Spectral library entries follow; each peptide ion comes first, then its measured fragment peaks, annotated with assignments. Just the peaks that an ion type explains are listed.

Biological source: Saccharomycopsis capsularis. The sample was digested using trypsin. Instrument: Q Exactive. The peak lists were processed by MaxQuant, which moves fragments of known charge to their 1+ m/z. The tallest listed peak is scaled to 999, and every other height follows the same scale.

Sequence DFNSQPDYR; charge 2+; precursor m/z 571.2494
    101.071[68] = immonium Q
    112.087[31] = immonium R-17
    120.081[565] = immonium F
    136.075[298] = immonium Y
    158.092[43] = y1-17
    175.118[163] = y1
    185.092[45] = internal PD-28
    188.103[26] = internal SQ-28
    198.087[38] = internal SQ-18
    202.081[85] = internal NS
    213.086[30] = internal PD
    216.097[572] = internal SQ
    235.107[734] = a2
    245.091[31] = b2-18
    263.101[111] = b2
    321.155[42] = y2-17
    338.181[999] = y2
    359.134[40] = b3-18
    377.143[29] = b3
    436.187[26] = y3-17
    446.163[40] = b4-18
    453.207[26] = y3
    464.177[37] = b4
    533.233[44] = y4-17
    550.261[404] = y4
    661.284[34] = y5-17
    678.317[34] = y5
    748.331[26] = y6-17
    765.348[150] = y6
    862.363[34] = y7-17
    879.392[180] = y7
Reliability: confident, 99%